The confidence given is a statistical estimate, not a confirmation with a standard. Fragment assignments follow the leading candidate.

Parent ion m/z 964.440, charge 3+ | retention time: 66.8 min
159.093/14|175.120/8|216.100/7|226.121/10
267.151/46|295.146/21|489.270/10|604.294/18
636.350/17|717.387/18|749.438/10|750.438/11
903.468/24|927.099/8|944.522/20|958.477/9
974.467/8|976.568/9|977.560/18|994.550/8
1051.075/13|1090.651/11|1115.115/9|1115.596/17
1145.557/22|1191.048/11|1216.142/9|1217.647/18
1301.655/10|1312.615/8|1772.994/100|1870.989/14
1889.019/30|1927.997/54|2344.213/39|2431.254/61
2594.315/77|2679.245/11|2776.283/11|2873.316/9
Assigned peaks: 489.270 y4; 604.294 y5; 717.387 y6; 903.468 y7; 1145.557 y9; 1301.655 y10; 1191.048 y19^2; 159.093 imm. W
Proposed peptide: NPGNQAAYEHFETMK(fo)NQWIDNVEK
Reliability: 0.40
Lower-ranked matches: none found

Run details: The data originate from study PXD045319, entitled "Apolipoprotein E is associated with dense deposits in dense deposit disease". The sample material stems from Homo sapiens. Sample details: material: laser-microdissected glomeruli (FFPE kidney biopsy); clinical group: C3 glomerulonephritis. Peptides were generated by digestion with trypsin.